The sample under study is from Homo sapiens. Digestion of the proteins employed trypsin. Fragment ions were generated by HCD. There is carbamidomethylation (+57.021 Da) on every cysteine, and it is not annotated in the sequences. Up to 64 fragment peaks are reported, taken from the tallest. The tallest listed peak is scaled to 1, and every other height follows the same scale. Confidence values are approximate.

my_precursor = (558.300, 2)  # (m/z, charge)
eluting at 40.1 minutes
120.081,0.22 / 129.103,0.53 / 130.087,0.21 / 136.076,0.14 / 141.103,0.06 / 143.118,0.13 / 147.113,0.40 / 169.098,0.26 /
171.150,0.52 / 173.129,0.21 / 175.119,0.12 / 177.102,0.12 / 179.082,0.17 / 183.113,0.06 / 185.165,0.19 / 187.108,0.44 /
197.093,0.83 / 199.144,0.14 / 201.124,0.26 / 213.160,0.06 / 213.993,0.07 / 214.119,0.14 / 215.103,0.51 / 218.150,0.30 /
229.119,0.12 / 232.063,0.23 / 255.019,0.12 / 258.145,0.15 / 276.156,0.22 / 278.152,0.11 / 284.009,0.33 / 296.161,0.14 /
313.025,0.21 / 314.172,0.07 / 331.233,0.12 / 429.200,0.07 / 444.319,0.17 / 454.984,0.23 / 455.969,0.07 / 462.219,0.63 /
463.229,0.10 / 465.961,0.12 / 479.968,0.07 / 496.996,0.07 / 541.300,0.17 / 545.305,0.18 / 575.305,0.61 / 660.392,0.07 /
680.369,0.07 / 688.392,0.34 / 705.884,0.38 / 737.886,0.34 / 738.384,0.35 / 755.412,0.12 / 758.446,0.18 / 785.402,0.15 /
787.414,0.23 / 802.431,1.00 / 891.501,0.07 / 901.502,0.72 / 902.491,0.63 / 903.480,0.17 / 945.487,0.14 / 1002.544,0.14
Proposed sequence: (ac)-ATVNLLGEEK
Estimated probability: 99%
PTMs: acetylation on the N-terminus | Formula: C48H82N12O18 | Calculated monoisotopic mass: 1114.5870 Da | Matched intensity: 52% | Backbone bonds with an ion: 8 of 9 | Organism: Homo sapiens | Neutral mass: 1114.585 Da
Interpreted peaks:
- y1-H2O, 129.103
- y1-NH3, 130.087
- y1, 147.113
- internal TV-CO, 173.129
- internal TV-H2O, 183.113
- a2, 187.108
- b2-H2O, 197.093
- internal TV, 201.124
- internal VN, 214.119
- b2, 215.103
- y2-H2O, 258.145
- y2, 276.156
- b3-H2O, 296.161
- b3, 314.172
- internal LGEE, 429.200
- y4, 462.219
- b5, 541.300
- y5, 575.305
- y6, 688.392
- y7-NH3, 785.402
- y7, 802.431
- y8, 901.502
- y9, 1002.544